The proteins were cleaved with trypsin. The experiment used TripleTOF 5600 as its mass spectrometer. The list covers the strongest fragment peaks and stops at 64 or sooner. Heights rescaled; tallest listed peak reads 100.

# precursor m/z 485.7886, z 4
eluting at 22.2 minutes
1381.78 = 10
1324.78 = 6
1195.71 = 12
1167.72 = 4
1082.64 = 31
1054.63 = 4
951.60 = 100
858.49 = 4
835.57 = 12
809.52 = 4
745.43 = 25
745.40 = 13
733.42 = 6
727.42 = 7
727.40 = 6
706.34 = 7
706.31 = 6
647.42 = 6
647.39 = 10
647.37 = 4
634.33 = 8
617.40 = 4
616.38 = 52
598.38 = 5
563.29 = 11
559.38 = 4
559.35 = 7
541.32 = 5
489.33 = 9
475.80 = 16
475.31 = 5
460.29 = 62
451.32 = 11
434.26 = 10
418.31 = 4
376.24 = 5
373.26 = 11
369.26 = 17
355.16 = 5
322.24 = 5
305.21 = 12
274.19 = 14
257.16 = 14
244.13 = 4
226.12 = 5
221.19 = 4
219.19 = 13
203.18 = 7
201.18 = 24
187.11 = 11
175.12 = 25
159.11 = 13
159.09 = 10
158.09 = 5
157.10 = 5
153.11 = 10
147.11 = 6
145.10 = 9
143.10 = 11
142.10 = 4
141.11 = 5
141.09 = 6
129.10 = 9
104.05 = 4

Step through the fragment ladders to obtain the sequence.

Converting the precursor at m/z 485.7886 (4+) to neutral mass gives 1939.125 Da.

Start at 19.018 (water plus a proton) and follow the y series from the C-terminus:
y1 175.12: +156.10 = R
y2 274.19: +99.07 = V
y3 373.26: +99.07 = V
y4 460.29: +87.03 = S
y5 559.35: +99.06 = V
y6 616.38: +57.03 = G
y7 745.43: +129.05 = E
From the last y ion up to MH+: 1194.70 = a gap that this step does not resolve

b series, reading in from the N-terminus, initial value a proton (1.007):
b? 951.60: +950.59 = a gap that this step does not resolve
b? 1082.64: +131.04 = M
b? 1195.71: +113.07 = L/I
b? 1381.78: +186.07 = possibly W, or A + D, or E + G

Reading, N- to C-terminus: <950.59>MLEGVSVVR (unresolved stretches are given as masses). Each L may be isoleucine.

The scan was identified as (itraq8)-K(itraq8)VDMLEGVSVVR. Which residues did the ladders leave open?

950.59 Da is (itraq8)-K(itraq8)VD, whose residues add up to 950.601.
Total: 1939.139 Da calculated, 1939.125 Da from the precursor.

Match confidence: 0.99
Peak identities: 104.05 immonium M; 129.10 internal-GV-28; 157.10 internal-GV; 158.09 y1-17; 159.11 internal-VS-28; 175.12 y1; 187.11 internal-VS; 244.13 internal-GVS; 257.16 y2-17; 274.19 y2; 305.21 tag ion; 369.26 b1(2+); 373.26 y3; 460.29 y4; 559.35 y5; 598.38 b5(2+); 616.38 y6; 727.42 y7-18; 745.43 y7; 951.60 b3; 1082.64 b4; 1195.71 b5; 1324.78 b6; 1381.78 b7